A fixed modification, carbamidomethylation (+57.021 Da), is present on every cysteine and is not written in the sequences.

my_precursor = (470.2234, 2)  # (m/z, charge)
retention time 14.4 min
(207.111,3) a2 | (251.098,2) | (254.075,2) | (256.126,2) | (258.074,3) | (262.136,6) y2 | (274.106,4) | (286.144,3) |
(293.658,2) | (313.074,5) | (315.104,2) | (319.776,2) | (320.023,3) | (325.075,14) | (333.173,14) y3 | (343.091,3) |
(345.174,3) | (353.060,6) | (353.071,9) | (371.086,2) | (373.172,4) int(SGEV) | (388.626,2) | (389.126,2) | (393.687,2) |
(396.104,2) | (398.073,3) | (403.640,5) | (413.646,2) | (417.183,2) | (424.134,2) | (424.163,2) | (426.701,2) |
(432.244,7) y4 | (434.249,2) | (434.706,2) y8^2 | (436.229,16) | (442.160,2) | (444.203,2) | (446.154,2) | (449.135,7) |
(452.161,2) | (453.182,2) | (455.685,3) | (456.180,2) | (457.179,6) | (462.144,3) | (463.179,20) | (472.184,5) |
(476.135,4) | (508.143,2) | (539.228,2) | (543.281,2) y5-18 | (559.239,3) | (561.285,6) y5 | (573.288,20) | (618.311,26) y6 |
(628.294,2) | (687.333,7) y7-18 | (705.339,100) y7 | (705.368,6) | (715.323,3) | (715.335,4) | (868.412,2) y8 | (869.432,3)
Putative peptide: AYSGEVADK [0.99]
Chemical formula: C40H62N10O16
Precursor mass error: -2.4 ppm
Backbone bonds with an ion: 7 of 8
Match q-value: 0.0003
Source protein: Long-chain fatty acid transport protein (CCNA_02179, A0A0H3CA13)
Residues: 41-49
Neutral mass: 938.432 Da

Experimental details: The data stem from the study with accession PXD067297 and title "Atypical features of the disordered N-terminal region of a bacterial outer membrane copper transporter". Sample source (organism): Caulobacter vibrioides NA1000. Sample details: strain: NA1000; medium: PYE. Proteins were subjected to digestion with trypsin. Measurements were performed with timsTOF Pro as the instrument.